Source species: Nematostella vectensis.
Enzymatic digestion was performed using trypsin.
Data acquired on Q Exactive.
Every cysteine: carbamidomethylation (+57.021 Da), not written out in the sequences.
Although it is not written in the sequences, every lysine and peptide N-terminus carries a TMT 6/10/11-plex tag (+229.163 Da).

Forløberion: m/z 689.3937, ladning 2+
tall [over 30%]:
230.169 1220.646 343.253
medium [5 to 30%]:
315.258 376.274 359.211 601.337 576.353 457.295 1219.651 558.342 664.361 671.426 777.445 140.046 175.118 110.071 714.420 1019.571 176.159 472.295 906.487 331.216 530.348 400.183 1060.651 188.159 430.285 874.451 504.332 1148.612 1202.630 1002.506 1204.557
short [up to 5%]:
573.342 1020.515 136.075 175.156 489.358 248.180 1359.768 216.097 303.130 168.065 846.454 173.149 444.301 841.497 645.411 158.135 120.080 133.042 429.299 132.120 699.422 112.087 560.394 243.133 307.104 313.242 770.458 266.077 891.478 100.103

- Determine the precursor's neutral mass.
  1376.773 Da, which is the difference m/z − 1.00728 multiplied by 2.

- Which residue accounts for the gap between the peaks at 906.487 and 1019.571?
  Peak-to-peak difference 113.084; matches leucine or isoleucine (L/I), residue mass 113.084.

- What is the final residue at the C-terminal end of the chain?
  Lysine, symbol K.

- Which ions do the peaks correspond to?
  {"immonium C(cam)": 133.042, "whole tag": 230.169, "a(1)": 331.216, "b(1)": 359.211, "y(1)": 376.274, "a(2)": 444.301, "b(2)": 472.295, "y(2)": 504.332, "a(3)": 573.342, "b(3)": 601.337, "y(3)": 664.361, "b(4)": 714.420, "y(4)": 777.445, "a(5)": 846.454, "b(5)": 874.451, "y(5)": 906.487, "b(6)": 1002.506, "y(6)": 1019.571}

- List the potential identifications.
  ELELCQK
Confidence in the match: high, 99%

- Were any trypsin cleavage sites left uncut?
  None.

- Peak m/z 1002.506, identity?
  m/z 1002.506 is labelled b(6), which refers to the first 6 residues (ELELCQ), charge 1+.

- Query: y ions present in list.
  y1, y2, y3, y4, y5 and y6.

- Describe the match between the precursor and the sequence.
  The mass error is -0.8 ppm, as the calculated m/z is 689.3942.